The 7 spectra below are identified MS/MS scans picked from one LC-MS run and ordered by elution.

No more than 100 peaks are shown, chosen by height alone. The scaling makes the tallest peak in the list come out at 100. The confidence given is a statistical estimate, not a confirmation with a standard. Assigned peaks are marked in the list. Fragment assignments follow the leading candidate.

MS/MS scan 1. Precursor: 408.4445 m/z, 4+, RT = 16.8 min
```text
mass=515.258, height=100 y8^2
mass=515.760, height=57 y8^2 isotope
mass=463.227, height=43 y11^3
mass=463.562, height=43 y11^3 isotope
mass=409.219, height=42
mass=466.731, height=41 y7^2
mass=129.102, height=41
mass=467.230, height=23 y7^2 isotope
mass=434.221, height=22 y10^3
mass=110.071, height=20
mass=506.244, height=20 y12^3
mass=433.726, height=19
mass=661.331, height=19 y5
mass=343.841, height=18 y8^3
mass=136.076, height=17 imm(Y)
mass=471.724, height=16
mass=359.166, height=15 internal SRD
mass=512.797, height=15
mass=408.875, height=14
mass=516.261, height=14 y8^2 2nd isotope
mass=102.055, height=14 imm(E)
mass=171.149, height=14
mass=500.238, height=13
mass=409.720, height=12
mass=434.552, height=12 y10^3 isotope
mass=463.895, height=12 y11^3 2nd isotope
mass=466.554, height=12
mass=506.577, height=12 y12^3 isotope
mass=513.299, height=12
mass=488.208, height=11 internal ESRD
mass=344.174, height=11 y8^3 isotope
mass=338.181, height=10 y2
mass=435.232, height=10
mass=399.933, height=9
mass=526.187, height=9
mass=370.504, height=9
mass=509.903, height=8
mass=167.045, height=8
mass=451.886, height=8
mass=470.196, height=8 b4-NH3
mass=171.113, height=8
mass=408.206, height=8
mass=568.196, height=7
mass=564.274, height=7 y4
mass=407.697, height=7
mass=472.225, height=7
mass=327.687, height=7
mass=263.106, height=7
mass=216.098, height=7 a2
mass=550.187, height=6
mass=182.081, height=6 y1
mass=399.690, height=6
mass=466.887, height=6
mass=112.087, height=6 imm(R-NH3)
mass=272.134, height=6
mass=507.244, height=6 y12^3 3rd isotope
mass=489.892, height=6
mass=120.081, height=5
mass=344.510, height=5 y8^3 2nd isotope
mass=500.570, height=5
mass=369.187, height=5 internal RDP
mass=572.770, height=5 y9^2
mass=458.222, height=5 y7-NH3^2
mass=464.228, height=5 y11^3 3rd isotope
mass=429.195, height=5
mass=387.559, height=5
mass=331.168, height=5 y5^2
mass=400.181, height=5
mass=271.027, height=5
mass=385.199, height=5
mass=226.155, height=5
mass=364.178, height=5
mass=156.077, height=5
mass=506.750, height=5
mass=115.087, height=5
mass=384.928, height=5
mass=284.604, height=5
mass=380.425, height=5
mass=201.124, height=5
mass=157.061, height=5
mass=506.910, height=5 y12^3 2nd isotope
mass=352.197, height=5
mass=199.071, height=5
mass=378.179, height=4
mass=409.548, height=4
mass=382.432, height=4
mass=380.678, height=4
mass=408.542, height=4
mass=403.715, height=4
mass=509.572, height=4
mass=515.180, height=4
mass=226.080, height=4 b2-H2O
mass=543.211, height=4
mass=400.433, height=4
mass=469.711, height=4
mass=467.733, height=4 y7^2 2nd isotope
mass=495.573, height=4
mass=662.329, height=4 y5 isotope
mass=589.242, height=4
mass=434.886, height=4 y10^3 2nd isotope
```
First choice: NESRDPDRPPERY
Match probability: 98%
Competing matches: none
Share of listed intensity explained: 54%; Observed mass: 1629.749 Da; Order not shown by the fragments: D7-R8, P10-E11

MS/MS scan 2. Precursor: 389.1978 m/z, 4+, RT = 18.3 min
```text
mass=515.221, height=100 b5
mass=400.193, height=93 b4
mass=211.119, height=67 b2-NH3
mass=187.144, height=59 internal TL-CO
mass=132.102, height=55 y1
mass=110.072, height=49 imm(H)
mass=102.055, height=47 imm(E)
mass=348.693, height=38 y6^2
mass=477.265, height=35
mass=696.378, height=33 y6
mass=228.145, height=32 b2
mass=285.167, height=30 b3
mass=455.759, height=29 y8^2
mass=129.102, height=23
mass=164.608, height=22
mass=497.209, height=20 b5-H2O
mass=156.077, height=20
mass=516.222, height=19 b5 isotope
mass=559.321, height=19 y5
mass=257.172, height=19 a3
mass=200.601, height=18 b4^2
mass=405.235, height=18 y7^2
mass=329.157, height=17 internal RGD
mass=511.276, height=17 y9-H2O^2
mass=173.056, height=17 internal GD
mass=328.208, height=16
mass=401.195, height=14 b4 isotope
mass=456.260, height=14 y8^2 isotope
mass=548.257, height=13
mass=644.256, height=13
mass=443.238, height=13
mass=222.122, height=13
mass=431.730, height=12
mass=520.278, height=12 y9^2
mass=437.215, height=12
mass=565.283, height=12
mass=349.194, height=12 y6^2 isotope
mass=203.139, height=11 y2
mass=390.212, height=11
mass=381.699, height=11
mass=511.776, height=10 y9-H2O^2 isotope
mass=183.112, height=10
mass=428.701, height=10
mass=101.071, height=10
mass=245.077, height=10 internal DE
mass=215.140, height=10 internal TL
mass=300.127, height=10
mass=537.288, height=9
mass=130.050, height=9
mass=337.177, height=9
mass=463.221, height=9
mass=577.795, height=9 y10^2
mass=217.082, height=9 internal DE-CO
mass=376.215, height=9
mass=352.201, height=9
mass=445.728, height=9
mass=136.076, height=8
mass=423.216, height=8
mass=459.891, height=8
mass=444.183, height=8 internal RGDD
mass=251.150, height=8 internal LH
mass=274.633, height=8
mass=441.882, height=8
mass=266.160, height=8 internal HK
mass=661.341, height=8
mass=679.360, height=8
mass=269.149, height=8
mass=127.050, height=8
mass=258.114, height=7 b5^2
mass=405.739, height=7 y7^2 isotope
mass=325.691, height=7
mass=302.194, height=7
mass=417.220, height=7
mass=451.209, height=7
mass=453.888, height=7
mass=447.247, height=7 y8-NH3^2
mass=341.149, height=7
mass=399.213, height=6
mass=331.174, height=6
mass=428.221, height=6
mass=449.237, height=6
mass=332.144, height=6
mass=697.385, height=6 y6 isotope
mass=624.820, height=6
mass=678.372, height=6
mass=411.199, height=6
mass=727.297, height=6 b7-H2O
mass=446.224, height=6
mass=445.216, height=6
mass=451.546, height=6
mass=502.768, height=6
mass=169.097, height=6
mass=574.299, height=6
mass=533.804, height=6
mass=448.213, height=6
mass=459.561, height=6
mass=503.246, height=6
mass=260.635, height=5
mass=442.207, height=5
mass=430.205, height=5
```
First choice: ARGDDETLHKNNAL
Match probability: 99%
Competing matches: none
Share of listed intensity explained: 63%; Observed mass: 1552.762 Da; Order not shown by the fragments: A1-R2, K10-N12

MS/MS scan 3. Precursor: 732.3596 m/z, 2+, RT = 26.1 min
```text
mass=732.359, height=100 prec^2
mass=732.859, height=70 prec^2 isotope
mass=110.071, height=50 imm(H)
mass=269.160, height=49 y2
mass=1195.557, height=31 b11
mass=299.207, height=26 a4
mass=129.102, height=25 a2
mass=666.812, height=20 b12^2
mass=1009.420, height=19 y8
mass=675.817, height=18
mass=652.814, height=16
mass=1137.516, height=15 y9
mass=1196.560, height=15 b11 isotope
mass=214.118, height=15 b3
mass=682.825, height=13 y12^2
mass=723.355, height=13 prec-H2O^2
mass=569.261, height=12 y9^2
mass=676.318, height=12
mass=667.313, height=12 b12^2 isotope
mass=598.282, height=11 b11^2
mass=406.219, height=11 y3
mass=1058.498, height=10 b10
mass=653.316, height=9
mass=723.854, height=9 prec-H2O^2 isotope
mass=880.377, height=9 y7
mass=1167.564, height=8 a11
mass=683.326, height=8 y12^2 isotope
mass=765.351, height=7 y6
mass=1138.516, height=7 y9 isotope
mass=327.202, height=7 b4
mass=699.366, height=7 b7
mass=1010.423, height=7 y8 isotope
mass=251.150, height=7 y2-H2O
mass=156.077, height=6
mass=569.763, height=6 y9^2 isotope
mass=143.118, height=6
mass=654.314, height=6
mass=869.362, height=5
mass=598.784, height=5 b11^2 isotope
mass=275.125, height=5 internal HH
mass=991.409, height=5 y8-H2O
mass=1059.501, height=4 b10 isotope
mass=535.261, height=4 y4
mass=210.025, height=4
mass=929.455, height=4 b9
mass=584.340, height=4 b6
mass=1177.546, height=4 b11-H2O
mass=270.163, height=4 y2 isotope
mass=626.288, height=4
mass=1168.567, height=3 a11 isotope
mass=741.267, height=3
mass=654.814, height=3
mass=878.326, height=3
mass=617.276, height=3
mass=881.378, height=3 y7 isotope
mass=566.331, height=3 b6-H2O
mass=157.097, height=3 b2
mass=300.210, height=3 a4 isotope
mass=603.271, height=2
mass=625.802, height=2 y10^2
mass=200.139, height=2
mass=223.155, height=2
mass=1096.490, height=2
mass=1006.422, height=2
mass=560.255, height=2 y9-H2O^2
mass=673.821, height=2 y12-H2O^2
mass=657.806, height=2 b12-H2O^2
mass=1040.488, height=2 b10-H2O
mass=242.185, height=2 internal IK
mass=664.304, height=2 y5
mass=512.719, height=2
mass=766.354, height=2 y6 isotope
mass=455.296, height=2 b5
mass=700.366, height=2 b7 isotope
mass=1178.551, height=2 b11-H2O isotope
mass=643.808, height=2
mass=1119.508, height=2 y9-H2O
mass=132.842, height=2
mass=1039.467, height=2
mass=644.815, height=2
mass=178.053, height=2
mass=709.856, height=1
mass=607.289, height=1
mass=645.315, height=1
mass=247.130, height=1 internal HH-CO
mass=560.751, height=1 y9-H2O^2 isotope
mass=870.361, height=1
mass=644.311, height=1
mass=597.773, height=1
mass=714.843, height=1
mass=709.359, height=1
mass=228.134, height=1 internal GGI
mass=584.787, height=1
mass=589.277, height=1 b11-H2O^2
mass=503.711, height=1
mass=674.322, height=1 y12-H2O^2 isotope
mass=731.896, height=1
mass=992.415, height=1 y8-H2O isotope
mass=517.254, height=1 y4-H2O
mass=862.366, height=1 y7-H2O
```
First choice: VGGIKEDTEEHHL
Match probability: 99%
Competing matches: none
Share of listed intensity explained: 83%; Observed mass: 1462.705 Da; Order not shown by the fragments: none

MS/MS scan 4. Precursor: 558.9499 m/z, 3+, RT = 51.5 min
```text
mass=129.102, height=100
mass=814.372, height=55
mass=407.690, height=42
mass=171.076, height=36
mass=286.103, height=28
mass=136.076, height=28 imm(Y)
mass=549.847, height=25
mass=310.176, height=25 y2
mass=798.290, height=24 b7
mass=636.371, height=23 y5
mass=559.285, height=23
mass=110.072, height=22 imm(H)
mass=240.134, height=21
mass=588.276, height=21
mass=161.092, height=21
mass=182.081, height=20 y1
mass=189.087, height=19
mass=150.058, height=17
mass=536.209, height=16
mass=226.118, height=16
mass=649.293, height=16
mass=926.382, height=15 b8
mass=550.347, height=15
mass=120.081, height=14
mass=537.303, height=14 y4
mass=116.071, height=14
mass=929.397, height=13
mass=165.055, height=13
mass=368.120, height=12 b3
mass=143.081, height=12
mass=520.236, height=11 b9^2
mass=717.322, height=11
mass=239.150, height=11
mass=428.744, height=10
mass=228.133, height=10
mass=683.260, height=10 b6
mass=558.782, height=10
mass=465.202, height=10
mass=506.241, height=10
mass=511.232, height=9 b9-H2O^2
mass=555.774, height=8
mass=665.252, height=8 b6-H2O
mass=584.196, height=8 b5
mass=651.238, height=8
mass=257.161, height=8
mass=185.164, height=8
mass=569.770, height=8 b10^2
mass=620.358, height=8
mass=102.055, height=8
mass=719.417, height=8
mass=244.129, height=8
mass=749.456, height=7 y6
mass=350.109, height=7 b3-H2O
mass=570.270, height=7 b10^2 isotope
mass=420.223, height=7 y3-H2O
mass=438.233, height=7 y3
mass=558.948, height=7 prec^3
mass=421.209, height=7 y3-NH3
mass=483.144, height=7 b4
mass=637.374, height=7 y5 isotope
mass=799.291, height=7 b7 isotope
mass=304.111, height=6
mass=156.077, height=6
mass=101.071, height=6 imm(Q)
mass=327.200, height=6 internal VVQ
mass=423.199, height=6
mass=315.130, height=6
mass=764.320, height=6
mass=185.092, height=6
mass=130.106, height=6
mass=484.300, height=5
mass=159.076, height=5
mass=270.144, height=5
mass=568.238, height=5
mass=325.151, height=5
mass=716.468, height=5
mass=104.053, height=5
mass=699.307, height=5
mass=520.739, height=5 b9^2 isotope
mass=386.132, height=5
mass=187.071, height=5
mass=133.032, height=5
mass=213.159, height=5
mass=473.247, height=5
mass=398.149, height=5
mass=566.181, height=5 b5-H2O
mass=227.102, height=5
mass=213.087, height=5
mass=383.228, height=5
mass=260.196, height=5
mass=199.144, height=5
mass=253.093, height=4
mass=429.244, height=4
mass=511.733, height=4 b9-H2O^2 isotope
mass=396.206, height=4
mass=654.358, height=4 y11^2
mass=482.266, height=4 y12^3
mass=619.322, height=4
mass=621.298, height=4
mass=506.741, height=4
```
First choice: DDHDTVDKIVVQKY
Match probability: 99%
Competing matches: none
Share of listed intensity explained: 29%; Observed mass: 1673.828 Da; Order not shown by the fragments: none

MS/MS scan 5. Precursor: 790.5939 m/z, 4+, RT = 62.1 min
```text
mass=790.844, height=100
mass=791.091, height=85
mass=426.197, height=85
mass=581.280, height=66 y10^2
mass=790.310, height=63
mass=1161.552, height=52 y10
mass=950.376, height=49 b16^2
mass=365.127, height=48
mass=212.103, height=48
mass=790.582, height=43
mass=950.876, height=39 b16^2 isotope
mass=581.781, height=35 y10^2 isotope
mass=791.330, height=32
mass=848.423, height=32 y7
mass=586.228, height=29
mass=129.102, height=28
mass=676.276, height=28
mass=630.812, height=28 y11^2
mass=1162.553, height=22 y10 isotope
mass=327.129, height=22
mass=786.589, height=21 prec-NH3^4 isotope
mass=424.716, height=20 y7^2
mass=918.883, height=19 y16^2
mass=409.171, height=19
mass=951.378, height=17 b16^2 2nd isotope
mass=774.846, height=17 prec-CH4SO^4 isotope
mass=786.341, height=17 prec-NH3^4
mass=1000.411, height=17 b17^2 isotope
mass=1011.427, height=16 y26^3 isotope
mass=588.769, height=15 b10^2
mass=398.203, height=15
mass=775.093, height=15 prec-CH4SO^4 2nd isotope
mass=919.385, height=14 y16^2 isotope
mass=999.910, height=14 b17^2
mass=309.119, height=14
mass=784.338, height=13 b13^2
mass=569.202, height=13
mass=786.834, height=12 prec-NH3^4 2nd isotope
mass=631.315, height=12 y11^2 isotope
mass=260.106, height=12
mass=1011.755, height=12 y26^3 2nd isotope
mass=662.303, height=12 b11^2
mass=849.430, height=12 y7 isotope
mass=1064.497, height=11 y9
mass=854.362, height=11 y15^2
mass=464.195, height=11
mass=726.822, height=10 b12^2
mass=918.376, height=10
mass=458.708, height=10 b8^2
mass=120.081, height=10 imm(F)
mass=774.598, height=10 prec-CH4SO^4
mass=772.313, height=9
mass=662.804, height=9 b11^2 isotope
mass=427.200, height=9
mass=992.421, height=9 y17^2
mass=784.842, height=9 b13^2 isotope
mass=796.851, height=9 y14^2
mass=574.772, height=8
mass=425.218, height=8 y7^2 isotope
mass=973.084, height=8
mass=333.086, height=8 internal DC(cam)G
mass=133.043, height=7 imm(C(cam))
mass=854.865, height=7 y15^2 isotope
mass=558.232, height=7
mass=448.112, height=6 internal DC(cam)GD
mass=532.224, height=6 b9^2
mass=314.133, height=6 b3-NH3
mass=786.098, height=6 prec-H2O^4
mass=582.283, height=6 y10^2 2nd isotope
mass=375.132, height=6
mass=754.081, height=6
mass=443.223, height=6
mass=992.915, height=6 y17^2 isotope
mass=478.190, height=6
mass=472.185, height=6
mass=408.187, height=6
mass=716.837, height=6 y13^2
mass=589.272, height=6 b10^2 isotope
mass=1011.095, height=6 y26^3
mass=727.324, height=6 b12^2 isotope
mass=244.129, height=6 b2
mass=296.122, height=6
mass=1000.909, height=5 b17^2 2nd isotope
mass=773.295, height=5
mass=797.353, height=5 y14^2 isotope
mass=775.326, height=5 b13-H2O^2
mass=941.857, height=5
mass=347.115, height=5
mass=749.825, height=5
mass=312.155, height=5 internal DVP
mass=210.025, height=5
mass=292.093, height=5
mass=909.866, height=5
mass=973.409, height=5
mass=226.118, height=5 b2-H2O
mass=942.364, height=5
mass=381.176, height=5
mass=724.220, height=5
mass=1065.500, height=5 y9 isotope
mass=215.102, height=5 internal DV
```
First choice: KDSAQRDDM(ox)IFEDC(cam)GDVPSEPKERGDF
Match probability: 99%
Competing matches: none
Share of listed intensity explained: 49%; Observed mass: 3158.346 Da; Order not shown by the fragments: S3-D8, G15-D16, S19-E20, P21-F27

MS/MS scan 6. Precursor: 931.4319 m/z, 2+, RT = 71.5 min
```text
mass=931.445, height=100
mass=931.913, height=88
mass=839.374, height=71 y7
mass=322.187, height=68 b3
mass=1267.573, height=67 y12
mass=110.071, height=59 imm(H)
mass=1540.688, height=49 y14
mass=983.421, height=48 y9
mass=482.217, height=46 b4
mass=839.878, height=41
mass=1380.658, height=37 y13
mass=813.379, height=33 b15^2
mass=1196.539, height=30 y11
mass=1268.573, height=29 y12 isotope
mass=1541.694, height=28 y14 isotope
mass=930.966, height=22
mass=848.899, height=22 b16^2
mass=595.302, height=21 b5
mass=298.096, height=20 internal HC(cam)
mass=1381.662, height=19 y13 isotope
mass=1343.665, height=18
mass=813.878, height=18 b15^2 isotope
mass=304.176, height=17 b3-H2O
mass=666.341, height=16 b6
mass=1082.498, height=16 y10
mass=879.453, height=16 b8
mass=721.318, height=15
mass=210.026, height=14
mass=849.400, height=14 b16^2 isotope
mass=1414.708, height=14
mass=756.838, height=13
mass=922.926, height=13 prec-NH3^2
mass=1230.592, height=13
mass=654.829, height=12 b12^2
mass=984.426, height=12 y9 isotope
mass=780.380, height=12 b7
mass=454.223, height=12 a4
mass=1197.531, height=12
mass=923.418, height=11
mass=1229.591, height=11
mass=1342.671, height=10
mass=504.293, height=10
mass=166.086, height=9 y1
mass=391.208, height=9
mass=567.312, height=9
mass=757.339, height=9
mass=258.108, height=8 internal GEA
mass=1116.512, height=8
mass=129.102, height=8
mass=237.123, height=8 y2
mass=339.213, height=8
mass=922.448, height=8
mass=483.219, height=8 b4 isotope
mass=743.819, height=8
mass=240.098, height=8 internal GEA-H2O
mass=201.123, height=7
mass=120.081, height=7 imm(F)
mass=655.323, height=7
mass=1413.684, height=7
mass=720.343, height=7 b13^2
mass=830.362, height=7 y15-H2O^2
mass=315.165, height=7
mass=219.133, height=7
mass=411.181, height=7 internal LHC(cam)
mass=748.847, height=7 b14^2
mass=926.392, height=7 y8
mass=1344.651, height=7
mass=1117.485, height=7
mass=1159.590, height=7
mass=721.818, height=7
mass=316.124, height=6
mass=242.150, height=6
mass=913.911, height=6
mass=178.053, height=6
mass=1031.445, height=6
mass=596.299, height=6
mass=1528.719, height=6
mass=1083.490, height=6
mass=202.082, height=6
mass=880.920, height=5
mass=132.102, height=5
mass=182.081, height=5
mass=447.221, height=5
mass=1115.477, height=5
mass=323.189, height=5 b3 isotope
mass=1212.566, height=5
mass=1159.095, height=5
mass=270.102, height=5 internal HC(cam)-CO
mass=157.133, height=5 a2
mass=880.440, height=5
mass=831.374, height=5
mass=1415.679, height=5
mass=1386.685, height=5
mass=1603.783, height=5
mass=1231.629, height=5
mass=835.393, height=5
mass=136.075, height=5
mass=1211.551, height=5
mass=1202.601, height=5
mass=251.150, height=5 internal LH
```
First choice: ALHC(cam)IANVGSREMGEAF
Match probability: 90%
Competing matches: none
Share of listed intensity explained: 58%; Observed mass: 1860.849 Da; Order not shown by the fragments: A1-H3, R11-E12

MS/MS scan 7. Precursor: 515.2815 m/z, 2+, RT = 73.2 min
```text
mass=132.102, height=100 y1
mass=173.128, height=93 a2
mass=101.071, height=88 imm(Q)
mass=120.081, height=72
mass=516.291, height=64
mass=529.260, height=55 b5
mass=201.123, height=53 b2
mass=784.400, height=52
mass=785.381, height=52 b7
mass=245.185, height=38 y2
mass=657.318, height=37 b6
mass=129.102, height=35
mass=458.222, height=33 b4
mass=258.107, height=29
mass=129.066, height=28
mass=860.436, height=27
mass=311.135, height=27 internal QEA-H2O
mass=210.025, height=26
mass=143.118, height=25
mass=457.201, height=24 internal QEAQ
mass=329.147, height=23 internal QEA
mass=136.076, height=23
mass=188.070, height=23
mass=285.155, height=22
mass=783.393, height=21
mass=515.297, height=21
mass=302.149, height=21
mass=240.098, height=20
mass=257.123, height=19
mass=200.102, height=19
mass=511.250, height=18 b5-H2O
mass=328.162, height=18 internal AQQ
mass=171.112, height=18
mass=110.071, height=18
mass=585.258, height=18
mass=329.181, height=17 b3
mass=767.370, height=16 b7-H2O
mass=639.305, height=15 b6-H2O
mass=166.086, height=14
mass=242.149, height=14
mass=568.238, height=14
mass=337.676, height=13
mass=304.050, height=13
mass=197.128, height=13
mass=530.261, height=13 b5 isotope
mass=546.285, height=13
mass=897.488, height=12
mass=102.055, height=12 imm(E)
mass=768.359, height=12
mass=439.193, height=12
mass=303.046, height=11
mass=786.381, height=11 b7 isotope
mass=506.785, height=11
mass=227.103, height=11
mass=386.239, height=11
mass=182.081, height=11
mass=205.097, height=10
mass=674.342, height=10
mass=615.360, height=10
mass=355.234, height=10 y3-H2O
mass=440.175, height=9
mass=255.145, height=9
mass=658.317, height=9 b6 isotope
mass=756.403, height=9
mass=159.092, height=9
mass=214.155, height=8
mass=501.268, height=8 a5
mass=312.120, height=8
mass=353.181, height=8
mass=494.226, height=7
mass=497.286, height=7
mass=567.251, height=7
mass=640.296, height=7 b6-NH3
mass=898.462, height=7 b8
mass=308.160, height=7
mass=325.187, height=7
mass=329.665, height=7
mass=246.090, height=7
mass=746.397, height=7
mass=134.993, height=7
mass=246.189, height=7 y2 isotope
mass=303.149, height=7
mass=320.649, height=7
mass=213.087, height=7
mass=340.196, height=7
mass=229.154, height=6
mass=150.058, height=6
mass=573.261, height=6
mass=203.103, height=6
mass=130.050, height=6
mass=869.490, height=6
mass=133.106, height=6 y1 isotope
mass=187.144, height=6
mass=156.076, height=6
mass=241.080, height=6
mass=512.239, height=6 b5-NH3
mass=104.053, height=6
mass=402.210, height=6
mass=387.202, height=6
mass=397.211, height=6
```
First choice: SLQEAQQIL
Match probability: 98%
Competing matches: none
Share of listed intensity explained: 43%; Observed mass: 1028.548 Da; Order not shown by the fragments: S1-L2

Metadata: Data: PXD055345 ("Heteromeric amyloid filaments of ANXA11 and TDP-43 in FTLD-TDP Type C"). Sample origin: Homo sapiens. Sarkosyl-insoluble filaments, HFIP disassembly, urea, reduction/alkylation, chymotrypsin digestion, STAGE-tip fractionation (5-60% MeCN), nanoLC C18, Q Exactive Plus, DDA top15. The sample: material: prefrontal cortex, sarkosyl-insoluble filament extract; clinical group: FTLD-TDP type C; extract: sarkosyl-insoluble, chymotrypsin digest; fraction: 1. The proteins had been digested by chymotrypsin. The instrument in this experiment was Q Exactive Plus; ions were fragmented by HCD.